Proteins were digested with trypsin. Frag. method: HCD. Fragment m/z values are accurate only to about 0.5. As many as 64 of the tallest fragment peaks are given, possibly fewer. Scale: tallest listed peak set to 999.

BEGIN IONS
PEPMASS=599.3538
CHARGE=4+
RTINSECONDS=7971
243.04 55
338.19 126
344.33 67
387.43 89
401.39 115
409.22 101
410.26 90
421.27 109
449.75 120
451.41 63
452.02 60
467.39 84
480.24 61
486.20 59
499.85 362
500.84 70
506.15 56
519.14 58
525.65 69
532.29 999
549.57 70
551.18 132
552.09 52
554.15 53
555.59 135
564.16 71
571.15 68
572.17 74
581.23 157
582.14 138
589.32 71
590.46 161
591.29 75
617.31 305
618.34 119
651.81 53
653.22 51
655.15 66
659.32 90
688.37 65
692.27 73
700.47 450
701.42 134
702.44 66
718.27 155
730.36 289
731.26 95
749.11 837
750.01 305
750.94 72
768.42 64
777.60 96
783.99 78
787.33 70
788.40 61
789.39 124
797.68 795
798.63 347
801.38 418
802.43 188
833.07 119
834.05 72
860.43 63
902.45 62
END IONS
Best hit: LH[Carbamidomethyl]IPVIAPPPSLAEPLKELFR (confidence 0.40); [Carbamidomethyl]-LHIPVIAPPPSLAEPLKELFR (confidence 0.30)
Annotation under the best match: 564.16 y4, 692.27 y5, 902.45 y7, 651.81 y11++, 700.47 y12++, 467.39 y12+++, 749.11 y13++, 499.85 y13+++, 797.68 y14++, 532.29 y14+++, 833.07 y15++, 555.59 y15+++, 421.27 b3, 617.31 b5, 730.36 b6, 801.38 b7, 401.39 b7++, 449.75 b8++, 590.46 b11++, 581.23 b11-H2O++, 618.34 b5 iso1, 731.26 b6 iso1, 802.43 b7 iso1